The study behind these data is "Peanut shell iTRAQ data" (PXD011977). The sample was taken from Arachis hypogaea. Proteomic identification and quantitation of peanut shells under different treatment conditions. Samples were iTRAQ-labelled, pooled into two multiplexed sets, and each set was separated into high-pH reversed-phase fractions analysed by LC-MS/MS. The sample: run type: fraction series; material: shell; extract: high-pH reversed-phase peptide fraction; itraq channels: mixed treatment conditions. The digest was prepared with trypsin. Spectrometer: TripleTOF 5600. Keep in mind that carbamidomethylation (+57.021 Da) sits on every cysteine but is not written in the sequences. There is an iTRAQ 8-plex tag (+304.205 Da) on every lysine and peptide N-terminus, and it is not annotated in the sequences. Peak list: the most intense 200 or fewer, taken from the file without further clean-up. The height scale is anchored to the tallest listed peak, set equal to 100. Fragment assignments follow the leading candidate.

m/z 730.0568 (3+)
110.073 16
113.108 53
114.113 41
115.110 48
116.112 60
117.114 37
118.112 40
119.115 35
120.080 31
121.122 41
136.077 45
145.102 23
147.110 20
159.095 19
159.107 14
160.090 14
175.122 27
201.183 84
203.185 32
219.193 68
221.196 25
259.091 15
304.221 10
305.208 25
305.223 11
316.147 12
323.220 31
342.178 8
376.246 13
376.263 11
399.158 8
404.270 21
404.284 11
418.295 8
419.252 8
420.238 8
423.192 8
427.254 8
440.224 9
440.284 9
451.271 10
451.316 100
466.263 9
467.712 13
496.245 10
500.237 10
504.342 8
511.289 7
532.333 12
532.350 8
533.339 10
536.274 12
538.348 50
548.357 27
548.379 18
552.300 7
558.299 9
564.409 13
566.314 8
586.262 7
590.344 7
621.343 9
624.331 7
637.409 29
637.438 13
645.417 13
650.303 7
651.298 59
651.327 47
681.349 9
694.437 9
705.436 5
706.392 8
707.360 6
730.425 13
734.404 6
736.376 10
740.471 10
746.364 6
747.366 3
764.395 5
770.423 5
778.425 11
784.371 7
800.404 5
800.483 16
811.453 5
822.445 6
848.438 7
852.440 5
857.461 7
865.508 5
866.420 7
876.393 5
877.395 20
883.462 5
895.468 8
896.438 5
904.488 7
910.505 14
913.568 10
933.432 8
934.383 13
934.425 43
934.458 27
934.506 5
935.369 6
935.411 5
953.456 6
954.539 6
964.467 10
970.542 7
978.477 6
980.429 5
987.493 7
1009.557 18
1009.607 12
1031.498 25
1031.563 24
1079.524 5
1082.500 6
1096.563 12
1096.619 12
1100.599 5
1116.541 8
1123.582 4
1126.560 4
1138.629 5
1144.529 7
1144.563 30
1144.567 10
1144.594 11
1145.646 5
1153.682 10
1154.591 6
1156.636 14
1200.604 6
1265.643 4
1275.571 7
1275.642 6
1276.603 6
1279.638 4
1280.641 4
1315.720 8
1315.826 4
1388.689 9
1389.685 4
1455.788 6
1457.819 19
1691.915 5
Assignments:
- 451.32: y1+
- 538.35: y2+
- 637.41: y3+
- 800.48: y4+
- 913.57: y5+
- 376.25: b1+
- 536.27: b2+
- 651.30: b3+
- 877.40: b5+
- 934.43: b6+
- 1144.56: b8+
- 1275.57: b9+
- 1388.69: b10+
- 1126.56: b8-H2O+
- 136.08: Y immonium
- 113.11: tag reporter
- 114.11: tag reporter
- 115.11: tag reporter
- 116.11: tag reporter
- 117.11: tag reporter
- 118.11: tag reporter
- 119.12: tag reporter
- 121.12: tag reporter
- 1389.69: b10+ M+1
Putative IDs: {"ACDPEGPLMLYVSK": 0.99}
Formula: C83[13C]14H158N22[15N]2O28S2
Calculated monoisotopic mass: 2187.1529 Da
Precursor error: -2.0 ppm
Observed mass: 2187.149 Da
Residues whose order the peaks leave open: P4-E5, P7-L8